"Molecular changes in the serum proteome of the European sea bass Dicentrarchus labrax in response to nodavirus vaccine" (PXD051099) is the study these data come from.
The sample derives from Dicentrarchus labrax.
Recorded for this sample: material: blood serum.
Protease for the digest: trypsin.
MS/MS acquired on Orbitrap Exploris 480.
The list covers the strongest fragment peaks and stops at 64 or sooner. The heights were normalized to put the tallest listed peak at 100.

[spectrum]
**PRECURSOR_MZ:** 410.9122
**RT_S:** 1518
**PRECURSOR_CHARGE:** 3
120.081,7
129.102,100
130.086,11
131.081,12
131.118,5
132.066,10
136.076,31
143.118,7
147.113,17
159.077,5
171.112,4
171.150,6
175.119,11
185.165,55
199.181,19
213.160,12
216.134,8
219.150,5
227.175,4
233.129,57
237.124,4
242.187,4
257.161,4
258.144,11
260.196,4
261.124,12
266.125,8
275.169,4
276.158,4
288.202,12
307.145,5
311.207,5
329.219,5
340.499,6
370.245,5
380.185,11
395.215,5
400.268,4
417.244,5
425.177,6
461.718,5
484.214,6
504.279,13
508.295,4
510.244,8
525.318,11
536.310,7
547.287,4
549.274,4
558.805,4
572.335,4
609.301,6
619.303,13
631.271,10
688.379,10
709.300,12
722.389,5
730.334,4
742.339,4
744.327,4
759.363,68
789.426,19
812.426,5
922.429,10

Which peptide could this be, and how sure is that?
SKLITYLHQK
Certainty: 98%

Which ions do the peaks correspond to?
y_1 +K	147.113
y_2 +Q	275.169
y_4 +LH	525.318
y_5 +Y	688.379
y_6 +T	789.426
y_6++	395.215
y_8++ +LI	508.295
b_2 +SK	216.134
b_3 +L	329.219
y_1-H2O	129.102
y_1-NH3	130.086
y_2-H2O	257.161
y_2-NH3	258.144
b_3-H2O	311.207
imm. Y	136.076

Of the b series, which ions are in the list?
b2 and b3.

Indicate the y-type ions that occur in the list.
y1, y2, y4, y5, y6 and y8.

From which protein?
Alpha-2-macroglobulin (LOC127362918, A0A8P4G962), residues 1206 to 1215.

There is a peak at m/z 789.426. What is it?
At m/z 789.426: y_6, corresponding to the last 6 residues (TYLHQK), charge 1+.